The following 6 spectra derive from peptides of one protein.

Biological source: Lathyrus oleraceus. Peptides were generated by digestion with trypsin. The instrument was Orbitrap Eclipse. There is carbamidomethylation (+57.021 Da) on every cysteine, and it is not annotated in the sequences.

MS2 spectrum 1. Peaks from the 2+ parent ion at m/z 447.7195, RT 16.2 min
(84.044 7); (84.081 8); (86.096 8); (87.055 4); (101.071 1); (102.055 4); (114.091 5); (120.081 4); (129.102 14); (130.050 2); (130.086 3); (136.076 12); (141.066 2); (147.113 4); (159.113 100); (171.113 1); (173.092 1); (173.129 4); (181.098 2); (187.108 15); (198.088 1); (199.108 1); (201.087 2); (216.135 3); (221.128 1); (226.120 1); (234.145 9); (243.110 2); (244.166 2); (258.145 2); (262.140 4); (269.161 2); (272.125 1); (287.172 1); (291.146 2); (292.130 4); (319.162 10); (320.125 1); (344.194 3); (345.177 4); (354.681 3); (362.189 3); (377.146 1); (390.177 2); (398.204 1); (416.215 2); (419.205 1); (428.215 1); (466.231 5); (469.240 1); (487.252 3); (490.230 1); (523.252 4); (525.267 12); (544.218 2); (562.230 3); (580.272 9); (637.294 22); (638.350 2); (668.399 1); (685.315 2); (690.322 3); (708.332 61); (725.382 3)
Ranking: {"SVAGGGFGDK": "secure"}
Assignments:
159.113 a2+
708.332 y8+
637.294 y7+
187.108 b2+
129.102 y1-H2O+
319.162 y3+
580.272 y6+
84.081 immonium K-NH3
466.231 y4+
147.113 y1+
120.081 immonium F
523.252 y5+
262.140 y2+
130.086 y1-NH3+
690.322 y8-H2O+
258.145 b3+
243.110 internal AGGG
171.113 internal VA
320.125 internal FGD
377.146 internal GFGD

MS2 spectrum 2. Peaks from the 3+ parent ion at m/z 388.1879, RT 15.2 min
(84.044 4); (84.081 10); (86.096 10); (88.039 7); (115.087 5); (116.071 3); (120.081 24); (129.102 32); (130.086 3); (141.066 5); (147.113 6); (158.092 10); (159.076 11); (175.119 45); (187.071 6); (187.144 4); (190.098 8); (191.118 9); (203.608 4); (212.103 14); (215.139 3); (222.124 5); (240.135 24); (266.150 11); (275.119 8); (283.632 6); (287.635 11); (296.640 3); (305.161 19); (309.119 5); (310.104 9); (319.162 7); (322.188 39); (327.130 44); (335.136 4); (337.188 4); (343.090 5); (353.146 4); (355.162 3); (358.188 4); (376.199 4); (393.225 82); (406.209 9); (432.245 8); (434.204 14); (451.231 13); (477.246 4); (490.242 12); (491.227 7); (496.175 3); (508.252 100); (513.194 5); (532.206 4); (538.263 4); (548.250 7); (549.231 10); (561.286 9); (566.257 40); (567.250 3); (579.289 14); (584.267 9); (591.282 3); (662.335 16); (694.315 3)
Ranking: {"EKPNDADAFR": "secure"}
Assignments:
508.252 y4+
393.225 y3+
175.119 y1+
327.130 internal PND
566.257 b5-H2O+
322.188 y2+
120.081 immonium F
240.135 b2-H2O+
305.161 y2-NH3+
212.103 internal PN
579.289 y5+
451.231 b4-H2O+
490.242 y4-H2O+
159.076 internal DA-CO
158.092 y1-NH3+
84.081 immonium K-NH3
584.267 b5+
491.227 y4-NH3+
88.039 immonium D
187.071 internal DA
283.632 b5-H2O++
513.194 internal PNDAD
376.199 y3-NH3+
337.188 b3-H2O+
84.044 immonium E-H2O
694.315 y6+

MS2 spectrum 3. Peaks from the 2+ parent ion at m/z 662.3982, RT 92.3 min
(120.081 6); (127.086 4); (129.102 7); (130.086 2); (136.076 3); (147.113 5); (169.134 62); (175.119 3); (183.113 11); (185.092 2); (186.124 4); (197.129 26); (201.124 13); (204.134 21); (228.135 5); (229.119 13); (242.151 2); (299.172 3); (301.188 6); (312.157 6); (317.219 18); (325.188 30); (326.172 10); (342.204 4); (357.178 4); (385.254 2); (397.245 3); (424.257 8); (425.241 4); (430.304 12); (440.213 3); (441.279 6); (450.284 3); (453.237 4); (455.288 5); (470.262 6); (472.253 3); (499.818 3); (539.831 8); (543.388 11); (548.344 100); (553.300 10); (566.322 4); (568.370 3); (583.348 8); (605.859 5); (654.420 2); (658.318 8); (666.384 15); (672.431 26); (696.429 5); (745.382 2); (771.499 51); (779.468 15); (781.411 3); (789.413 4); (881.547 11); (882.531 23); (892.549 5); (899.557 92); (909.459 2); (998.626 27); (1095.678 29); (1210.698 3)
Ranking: {"LDPVQVELLLGK": "secure"}
Assignments:
548.344 y10++
899.557 y8+
169.134 internal PV-CO
771.499 y7+
325.188 internal PVQ
1095.678 y10+
998.626 y9+
197.129 internal PV
672.431 y6+
882.531 y8-NH3+
204.134 y2+
317.219 y3+
666.384 internal PVQVEL
201.124 a2+
229.119 b2+
430.304 y4+
881.547 y8-H2O+
543.388 y5+
553.300 b5+
326.172 b3+
424.257 internal PVQV
539.831 y10-NH3++
129.102 y1-H2O+
470.262 internal QVEL
441.279 y8-H2O++
312.157 internal DPV
147.113 y1+
228.135 internal VQ
455.288 internal VELL
605.859 y11++
425.241 b4+
342.204 internal VEL
357.178 internal QVE
186.124 y2-H2O+
440.213 internal DPVQ
397.245 a4+
1210.698 y11+
781.411 b7+
450.284 y8++
499.818 y9++
654.420 y6-H2O+
130.086 y1-NH3+

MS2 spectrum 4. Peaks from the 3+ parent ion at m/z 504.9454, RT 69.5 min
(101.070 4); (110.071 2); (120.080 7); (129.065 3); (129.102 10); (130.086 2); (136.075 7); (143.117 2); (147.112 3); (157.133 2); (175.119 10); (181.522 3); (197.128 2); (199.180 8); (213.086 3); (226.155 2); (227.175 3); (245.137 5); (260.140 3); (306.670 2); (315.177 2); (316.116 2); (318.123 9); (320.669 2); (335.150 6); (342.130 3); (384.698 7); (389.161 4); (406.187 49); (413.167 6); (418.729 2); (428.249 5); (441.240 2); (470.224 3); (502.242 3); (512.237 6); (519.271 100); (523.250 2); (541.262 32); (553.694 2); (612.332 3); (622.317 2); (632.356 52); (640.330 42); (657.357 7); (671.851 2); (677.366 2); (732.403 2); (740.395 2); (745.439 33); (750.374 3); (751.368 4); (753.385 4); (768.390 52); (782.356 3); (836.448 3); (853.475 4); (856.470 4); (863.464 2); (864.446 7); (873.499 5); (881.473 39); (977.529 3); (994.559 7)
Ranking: {"KPDEAVQLLLACR": "secure"}
Assignments:
519.271 y4+
632.356 y5+
768.390 b7+
406.187 y3+
640.330 b6+
881.473 b8+
745.439 y6+
541.262 b5+
175.119 y1+
318.123 y2-NH3+
199.180 internal LL-CO
994.559 b9+
864.446 b8-NH3+
384.698 b7++
413.167 internal PDEA
512.237 internal PDEAV
335.150 y2+
873.499 y7+
101.070 immonium Q
751.368 b7-NH3+
853.475 a8+
856.470 y7-NH3+
389.161 y3-NH3+
750.374 b7-H2O+
502.242 y4-NH3+
227.175 internal LL
260.140 y4++
342.130 internal PDE
612.332 a6+
470.224 b4+
213.086 internal PD
977.529 b9-NH3+
320.669 b6++
863.464 b8-H2O+
441.240 b8++
622.317 b6-H2O+
740.395 a7+
226.155 b2+
316.116 internal DEA
523.250 b5-H2O+

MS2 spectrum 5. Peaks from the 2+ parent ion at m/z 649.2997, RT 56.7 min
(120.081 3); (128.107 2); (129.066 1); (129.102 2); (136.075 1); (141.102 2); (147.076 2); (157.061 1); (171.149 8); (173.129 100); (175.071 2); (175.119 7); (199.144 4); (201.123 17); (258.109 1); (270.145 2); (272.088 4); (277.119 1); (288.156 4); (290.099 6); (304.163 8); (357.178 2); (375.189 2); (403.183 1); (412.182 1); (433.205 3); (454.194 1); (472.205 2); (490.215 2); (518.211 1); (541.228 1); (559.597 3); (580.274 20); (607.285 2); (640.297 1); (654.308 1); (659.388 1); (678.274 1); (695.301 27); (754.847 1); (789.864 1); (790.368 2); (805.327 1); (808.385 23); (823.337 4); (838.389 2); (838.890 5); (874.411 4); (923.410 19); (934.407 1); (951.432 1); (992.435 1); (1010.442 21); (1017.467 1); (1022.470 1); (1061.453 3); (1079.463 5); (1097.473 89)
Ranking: {"SISSDIDFEER": "secure"}
Assignments:
173.129 a2+
1097.473 y9+
695.301 y5+
808.385 y6+
1010.442 y8+
580.274 y4+
923.410 y7+
201.123 b2+
304.163 y2+
175.119 y1+
290.099 internal SSD
1079.463 y9-H2O+
272.088 internal SSD-H2O
288.156 b3+
120.081 immonium F
433.205 y3+
270.145 b3-H2O+
472.205 b5-H2O+
790.368 y6-H2O+
175.071 internal SS
147.076 internal SS-CO
375.189 b4+
490.215 b5+
357.178 b4-H2O+
157.061 internal SS-H2O
403.183 internal ISSD
277.119 internal FE
992.435 y8-H2O+
640.297 precursor-H2O++
678.274 y5-NH3+

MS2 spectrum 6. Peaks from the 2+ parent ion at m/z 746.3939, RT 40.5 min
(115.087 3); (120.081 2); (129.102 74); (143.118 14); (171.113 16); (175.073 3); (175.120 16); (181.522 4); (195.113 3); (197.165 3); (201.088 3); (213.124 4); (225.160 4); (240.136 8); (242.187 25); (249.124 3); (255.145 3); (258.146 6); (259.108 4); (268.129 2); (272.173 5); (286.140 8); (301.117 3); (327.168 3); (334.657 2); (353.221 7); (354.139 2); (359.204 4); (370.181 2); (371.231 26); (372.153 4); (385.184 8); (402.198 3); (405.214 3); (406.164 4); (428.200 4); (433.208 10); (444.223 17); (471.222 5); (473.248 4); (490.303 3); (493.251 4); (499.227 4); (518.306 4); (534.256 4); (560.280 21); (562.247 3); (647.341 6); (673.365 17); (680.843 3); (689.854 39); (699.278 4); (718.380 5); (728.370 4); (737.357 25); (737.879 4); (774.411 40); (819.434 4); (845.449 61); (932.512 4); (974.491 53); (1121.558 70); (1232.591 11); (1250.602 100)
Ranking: {"LKEFEATLSNSPR": "secure"}
Assignments:
1250.602 y11+
1121.558 y10+
845.449 y8+
974.491 y9+
774.411 y7+
689.854 y12++
371.231 b3+
242.187 b2+
560.280 y5+
673.365 y6+
175.120 y1+
1232.591 y11-H2O+
240.136 internal KE-H2O
353.221 b3-H2O+
647.341 b5+
258.146 internal KE
272.173 y2+
718.380 b6+
473.248 y4+
819.434 b7+
406.164 internal EFE
932.512 b8+
225.160 b2-NH3+
737.879 precursor-NH3++
534.256 internal KEFE
359.204 y3+
255.145 y2-NH3+
402.198 internal LSNS
680.843 y12-H2O++
201.088 internal EA
405.214 internal KEF
120.081 immonium F

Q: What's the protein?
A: Uncharacterized protein (KIW84_076871, A0A9D5A003, Pisum sativum).

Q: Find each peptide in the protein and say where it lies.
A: SVAGGGFGDK (43-52), SISSDIDFEER (90-100), LKEFEATLSNSPR (189-201), EKPNDADAFR (232-241), KPDEAVQLLLACR (287-299), LDPVQVELLLGK (321-332).

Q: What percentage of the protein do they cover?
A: 69 of 436 amino acid residues (16%).